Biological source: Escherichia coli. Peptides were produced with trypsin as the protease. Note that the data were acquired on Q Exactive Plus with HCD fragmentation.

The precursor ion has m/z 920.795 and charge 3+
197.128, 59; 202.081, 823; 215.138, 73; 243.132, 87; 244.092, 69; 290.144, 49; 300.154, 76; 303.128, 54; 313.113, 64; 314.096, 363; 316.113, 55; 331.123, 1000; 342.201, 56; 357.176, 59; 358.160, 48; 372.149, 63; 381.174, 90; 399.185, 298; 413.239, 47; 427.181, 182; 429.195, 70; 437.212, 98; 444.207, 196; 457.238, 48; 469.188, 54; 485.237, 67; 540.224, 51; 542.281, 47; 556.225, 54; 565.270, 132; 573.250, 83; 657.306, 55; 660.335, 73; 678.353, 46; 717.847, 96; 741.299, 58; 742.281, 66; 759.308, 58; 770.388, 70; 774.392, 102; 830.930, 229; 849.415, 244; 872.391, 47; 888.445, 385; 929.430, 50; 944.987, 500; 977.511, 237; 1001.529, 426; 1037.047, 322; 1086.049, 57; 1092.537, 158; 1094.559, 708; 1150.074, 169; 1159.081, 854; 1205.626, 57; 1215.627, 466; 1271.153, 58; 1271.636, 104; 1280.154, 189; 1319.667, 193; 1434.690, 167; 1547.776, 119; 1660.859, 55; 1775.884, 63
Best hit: SNELEDALLDLLDNLDKGNIQFDR
Match confidence: 0.99
PTMs: none
Calculated mass: 2759.3614 Da
Backbone bonds with an ion: 20 of 23
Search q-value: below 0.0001
Organism: Escherichia coli
Fragment annotation:
202.081 b2
215.138 int EL-28
243.132 int EL
244.092 int NE
290.144 y2
300.154 int DAL
303.128 a3
313.113 b3-18
314.096 b3-17
316.113 int EDA
331.123 b3
342.201 int LLD
357.176 int NEL
358.160 int LED
413.239 int DALL
427.181 b4-17
429.195 int LEDA
437.212 y3
444.207 b4
556.225 b5-17
565.270 y4
573.250 b5
660.335 y11^2
678.353 y5
717.847 y12^2
741.299 b7-18
742.281 b7-17
759.308 b7
774.392 y13^2
830.930 y14^2
849.415 y7
872.391 b8
888.445 y15^2
944.987 y16^2
977.511 y8
1001.529 y17^2
1037.047 y18^2
1086.049 y19-17^2
1092.537 y9
1094.559 y19^2
1150.074 y20-18^2
1159.081 y20^2
1205.626 y10
1215.627 y21^2
1271.636 y22-17^2
1280.154 y22^2
1319.667 y11
1434.690 y12
1547.776 y13
1660.859 y14
1775.884 y15